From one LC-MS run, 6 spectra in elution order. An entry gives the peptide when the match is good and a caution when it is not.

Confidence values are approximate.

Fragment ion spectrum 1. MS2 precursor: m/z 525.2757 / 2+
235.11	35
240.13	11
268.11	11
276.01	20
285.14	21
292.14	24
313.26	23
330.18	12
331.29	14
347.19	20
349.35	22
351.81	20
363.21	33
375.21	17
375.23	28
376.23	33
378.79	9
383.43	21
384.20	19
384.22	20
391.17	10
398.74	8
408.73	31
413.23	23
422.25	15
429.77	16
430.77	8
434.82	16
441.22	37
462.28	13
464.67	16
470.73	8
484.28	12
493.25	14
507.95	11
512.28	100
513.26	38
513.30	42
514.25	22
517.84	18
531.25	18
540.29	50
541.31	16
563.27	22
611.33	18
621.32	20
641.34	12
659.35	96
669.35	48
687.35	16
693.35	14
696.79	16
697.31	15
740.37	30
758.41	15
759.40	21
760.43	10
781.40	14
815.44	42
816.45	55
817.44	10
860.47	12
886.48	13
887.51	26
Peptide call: YAGVFHVEK
Match probability: 0.99
Modified residues: none
Molecular formula: C50H72N12O13
Theoretical neutral mass: 1048.5342 Da
Mass error: +2.5 ppm
Order not fixed by the main ion series: H6-K9
Peaks accounted for:
235.11	35	b2
240.13	11	?
268.11	11	?
276.01	20	?
285.14	21	?
292.14	24	?
313.26	23	?
330.18	12	y5^2
331.29	14	?
347.19	20	?
349.35	22	?
351.81	20	?
363.21	33	?
375.21	17	?
375.23	28	?
376.23	33	?
378.79	9	?
383.43	21	?
384.20	19	int VFH
384.22	20	?
391.17	10	?
398.74	8	?
408.73	31	?
413.23	23	?
422.25	15	?
429.77	16	?
430.77	8	?
434.82	16	?
441.22	37	int GVFH
462.28	13	?
464.67	16	?
470.73	8	?
484.28	12	?
493.25	14	?
507.95	11	?
512.28	100	y4
513.26	38	?
513.30	42	?
514.25	22	?
517.84	18	?
531.25	18	?
540.29	50	?
541.31	16	?
563.27	22	?
611.33	18	?
621.32	20	?
641.34	12	y5-H2O
659.35	96	y5
669.35	48	?
687.35	16	?
693.35	14	?
696.79	16	?
697.31	15	?
740.37	30	?
758.41	15	y6
759.40	21	?
760.43	10	?
781.40	14	?
815.44	42	y7
816.45	55	?
817.44	10	?
860.47	12	?
886.48	13	y8
887.51	26	?

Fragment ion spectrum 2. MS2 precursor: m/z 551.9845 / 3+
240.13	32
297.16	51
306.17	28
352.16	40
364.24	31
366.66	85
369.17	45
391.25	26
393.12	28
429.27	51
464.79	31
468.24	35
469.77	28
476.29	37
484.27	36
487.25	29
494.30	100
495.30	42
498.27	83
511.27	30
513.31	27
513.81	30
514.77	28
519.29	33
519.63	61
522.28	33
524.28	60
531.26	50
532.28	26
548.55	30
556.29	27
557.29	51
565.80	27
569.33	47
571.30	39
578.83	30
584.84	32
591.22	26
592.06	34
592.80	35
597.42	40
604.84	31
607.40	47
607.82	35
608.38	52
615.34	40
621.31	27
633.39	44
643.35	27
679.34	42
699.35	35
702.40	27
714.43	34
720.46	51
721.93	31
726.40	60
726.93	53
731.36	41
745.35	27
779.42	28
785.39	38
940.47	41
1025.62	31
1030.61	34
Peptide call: VSQGKEPAHLLSLFK
Match probability: 0.90
Modified residues: none
Molecular formula: C76H124N20O21
Theoretical neutral mass: 1652.9250 Da
Mass error: +4.0 ppm
Order not fixed by the main ion series: V1-E6, S12-K15
Peaks accounted for:
240.13	32	?
297.16	51	b3-H2O
306.17	28	b6-H2O^2
352.16	40	?
364.24	31	int HLL
366.66	85	?
369.17	45	?
391.25	26	?
393.12	28	?
429.27	51	y7^2
464.79	31	y8^2
468.24	35	?
469.77	28	?
476.29	37	y4-H2O
484.27	36	?
487.25	29	?
494.30	100	y4
495.30	42	?
498.27	83	?
511.27	30	?
513.31	27	y9^2
513.81	30	?
514.77	28	?
519.29	33	?
519.63	61	?
522.28	33	?
524.28	60	b10^2
531.26	50	?
532.28	26	?
548.55	30	?
556.29	27	?
557.29	51	?
565.80	27	?
569.33	47	y10-NH3^2
571.30	39	?
578.83	30	?
584.84	32	?
591.22	26	?
592.06	34	?
592.80	35	?
597.42	40	?
604.84	31	?
607.40	47	y5
607.82	35	?
608.38	52	?
615.34	40	b12-H2O^2
621.31	27	?
633.39	44	?
643.35	27	?
679.34	42	?
699.35	35	?
702.40	27	?
714.43	34	?
720.46	51	y6
721.93	31	?
726.40	60	?
726.93	53	?
731.36	41	?
745.35	27	?
779.42	28	b8-H2O
785.39	38	?
940.47	41	?
1025.62	31	y9
1030.61	34	?

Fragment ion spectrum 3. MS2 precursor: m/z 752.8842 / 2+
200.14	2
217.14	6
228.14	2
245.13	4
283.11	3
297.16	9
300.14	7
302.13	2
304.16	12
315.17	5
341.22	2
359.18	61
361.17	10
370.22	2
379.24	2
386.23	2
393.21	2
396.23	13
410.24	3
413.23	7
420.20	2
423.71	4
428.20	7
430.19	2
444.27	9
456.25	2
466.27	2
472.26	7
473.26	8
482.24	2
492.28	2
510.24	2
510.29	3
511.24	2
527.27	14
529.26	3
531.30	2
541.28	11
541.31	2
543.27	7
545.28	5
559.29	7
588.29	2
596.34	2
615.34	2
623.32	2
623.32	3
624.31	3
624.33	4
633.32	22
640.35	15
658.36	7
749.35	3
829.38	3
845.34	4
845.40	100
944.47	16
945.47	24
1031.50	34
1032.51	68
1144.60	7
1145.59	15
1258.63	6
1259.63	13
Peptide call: unassigned
Some peaks fit a peptide that may have been co-isolated: MINLSVPDTIDER (2+), giving b2 245.13, y2 304.16, b3 359.18, b4 472.26, b5 559.29, y5 633.32, b6 658.36, y7 845.40, y8 944.47, y9 1031.50, y11 1258.63

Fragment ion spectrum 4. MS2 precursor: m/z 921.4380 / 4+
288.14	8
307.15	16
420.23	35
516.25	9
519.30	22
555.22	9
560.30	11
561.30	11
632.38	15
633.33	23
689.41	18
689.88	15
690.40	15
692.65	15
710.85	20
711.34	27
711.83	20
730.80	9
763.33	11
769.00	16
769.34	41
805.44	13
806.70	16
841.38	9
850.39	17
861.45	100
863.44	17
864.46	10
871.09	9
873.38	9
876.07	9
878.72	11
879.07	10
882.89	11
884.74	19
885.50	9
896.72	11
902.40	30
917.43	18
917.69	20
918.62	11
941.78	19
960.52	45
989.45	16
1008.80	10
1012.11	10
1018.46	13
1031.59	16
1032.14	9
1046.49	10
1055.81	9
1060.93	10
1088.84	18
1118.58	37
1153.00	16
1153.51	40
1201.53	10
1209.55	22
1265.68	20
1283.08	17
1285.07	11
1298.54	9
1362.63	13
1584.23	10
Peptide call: ALENDPDC(+57.02)RHVIPMDPNTNDLFSAVGDGIVLC(+57.02)K
Match probability: 0.90
Modified residues: carbamidomethylation on C8 and carbamidomethylation on C32
Molecular formula: C156H248N44O53S3
Theoretical neutral mass: 3681.7226 Da
Mass error: +0.1 ppm
Order not fixed by the main ion series: A1-I12, P13-T18, N19-D20, G26-D27, C32-K33
Peaks accounted for:
288.14	8	?
307.15	16	y2
420.23	35	y3
516.25	9	?
519.30	22	y4
555.22	9	?
560.30	11	?
561.30	11	?
632.38	15	y5
633.33	23	y12^2
689.41	18	y6
689.88	15	y13^2
690.40	15	?
692.65	15	b18^3
710.85	20	b12^2
711.34	27	?
711.83	20	?
730.80	9	?
763.33	11	?
769.00	16	b20^3
769.34	41	b20^3+i
805.44	13	?
806.70	16	b21^3
841.38	9	?
850.39	17	?
861.45	100	y8
863.44	17	?
864.46	10	?
871.09	9	?
873.38	9	b15-H2O^2
876.07	9	?
878.72	11	?
879.07	10	?
882.89	11	?
884.74	19	b23^3
885.50	9	?
896.72	11	?
902.40	30	?
917.43	18	?
917.69	20	?
918.62	11	?
941.78	19	?
960.52	45	y9
989.45	16	?
1008.80	10	?
1012.11	10	?
1018.46	13	?
1031.59	16	?
1032.14	9	?
1046.49	10	?
1055.81	9	?
1060.93	10	?
1088.84	18	?
1118.58	37	y11
1153.00	16	b20^2
1153.51	40	b20^2+i
1201.53	10	?
1209.55	22	b21^2
1265.68	20	y12
1283.08	17	b22^2
1285.07	11	?
1298.54	9	?
1362.63	13	?
1584.23	10	?

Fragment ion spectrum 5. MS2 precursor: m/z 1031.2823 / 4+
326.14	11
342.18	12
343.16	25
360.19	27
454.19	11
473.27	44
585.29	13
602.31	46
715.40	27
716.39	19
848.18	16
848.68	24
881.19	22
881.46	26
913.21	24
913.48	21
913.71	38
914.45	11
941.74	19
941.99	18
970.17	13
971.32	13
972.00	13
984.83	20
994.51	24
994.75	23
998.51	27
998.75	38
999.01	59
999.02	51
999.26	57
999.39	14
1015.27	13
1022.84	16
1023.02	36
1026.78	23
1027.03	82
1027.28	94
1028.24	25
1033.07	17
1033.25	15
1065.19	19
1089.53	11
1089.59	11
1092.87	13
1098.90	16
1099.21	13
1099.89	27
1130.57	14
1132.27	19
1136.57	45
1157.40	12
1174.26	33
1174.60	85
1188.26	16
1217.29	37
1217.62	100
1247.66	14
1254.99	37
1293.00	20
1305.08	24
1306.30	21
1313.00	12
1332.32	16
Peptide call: LEKTIDDLEETLASAKEENVEIHQTLDQTLLELNNL
Match probability: 0.60
Peaks accounted for:
326.14	11	?
342.18	12	y3-H2O
343.16	25	y3-NH3
360.19	27	y3
454.19	11	?
473.27	44	y4
585.29	13	y5-NH3
602.31	46	y5
715.40	27	y6
716.39	19	?
848.18	16	?
848.68	24	?
881.19	22	?
881.46	26	?
913.21	24	?
913.48	21	?
913.71	38	?
914.45	11	?
941.74	19	?
941.99	18	?
970.17	13	?
971.32	13	?
972.00	13	?
984.83	20	?
994.51	24	?
994.75	23	?
998.51	27	?
998.75	38	?
999.01	59	?
999.02	51	?
999.26	57	?
999.39	14	?
1015.27	13	?
1022.84	16	?
1023.02	36	?
1026.78	23	p-H2O^4
1027.03	82	p-NH3^4
1027.28	94	p-NH3^4+i
1028.24	25	?
1033.07	17	?
1033.25	15	?
1065.19	19	b28^3
1089.53	11	?
1089.59	11	?
1092.87	13	?
1098.90	16	b29^3
1099.21	13	?
1099.89	27	?
1130.57	14	?
1132.27	19	?
1136.57	45	b30^3
1157.40	12	?
1174.26	33	b31^3
1174.60	85	y20-NH3^2
1188.26	16	?
1217.29	37	b32^3
1217.62	100	y32^3
1247.66	14	?
1254.99	37	b33^3
1293.00	20	b34^3
1305.08	24	?
1306.30	21	?
1313.00	12	?
1332.32	16	?

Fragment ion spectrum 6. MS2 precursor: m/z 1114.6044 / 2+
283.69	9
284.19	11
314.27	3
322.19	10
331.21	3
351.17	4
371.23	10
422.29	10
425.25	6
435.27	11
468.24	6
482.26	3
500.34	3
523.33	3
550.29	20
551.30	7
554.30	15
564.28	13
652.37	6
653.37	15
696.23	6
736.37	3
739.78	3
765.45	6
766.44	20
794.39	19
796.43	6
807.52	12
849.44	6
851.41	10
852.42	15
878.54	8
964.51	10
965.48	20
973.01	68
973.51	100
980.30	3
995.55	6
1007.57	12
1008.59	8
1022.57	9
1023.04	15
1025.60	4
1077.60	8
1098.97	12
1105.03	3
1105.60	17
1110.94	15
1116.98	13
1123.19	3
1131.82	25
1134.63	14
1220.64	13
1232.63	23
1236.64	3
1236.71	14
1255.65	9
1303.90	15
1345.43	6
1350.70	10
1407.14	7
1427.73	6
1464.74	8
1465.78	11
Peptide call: ALVPAAELLESGIIDWDLFR
Match probability: 0.99
Modified residues: none
Molecular formula: C104H162N24O30
Theoretical neutral mass: 2227.1889 Da
Mass error: +2.4 ppm
Order not fixed by the main ion series: A1-V3, P4-A6, S11-I13, F19-R20
Peaks accounted for:
283.69	9	?
284.19	11	b3
314.27	3	?
322.19	10	y2
331.21	3	?
351.17	4	?
371.23	10	int SGII
422.29	10	?
425.25	6	?
435.27	11	y3
468.24	6	?
482.26	3	int PAAEL
500.34	3	?
523.33	3	b6
550.29	20	y4
551.30	7	?
554.30	15	?
564.28	13	?
652.37	6	b7
653.37	15	?
696.23	6	?
736.37	3	y5
739.78	3	?
765.45	6	b8
766.44	20	?
794.39	19	?
796.43	6	?
807.52	12	?
849.44	6	?
851.41	10	y6
852.42	15	?
878.54	8	b9
964.51	10	y7
965.48	20	?
973.01	68	y17^2
973.51	100	y17^2+i
980.30	3	?
995.55	6	?
1007.57	12	b10
1008.59	8	?
1022.57	9	?
1023.04	15	?
1025.60	4	?
1077.60	8	?
1098.97	12	?
1105.03	3	?
1105.60	17	p-H2O^2
1110.94	15	?
1116.98	13	?
1123.19	3	?
1131.82	25	?
1134.63	14	?
1220.64	13	?
1232.63	23	?
1236.64	3	?
1236.71	14	?
1255.65	9	?
1303.90	15	?
1345.43	6	?
1350.70	10	?
1407.14	7	?
1427.73	6	?
1464.74	8	?
1465.78	11	?

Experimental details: Taxon: Ovis aries. The digestion used trypsin. The spectra were recorded on timsTOF Pro.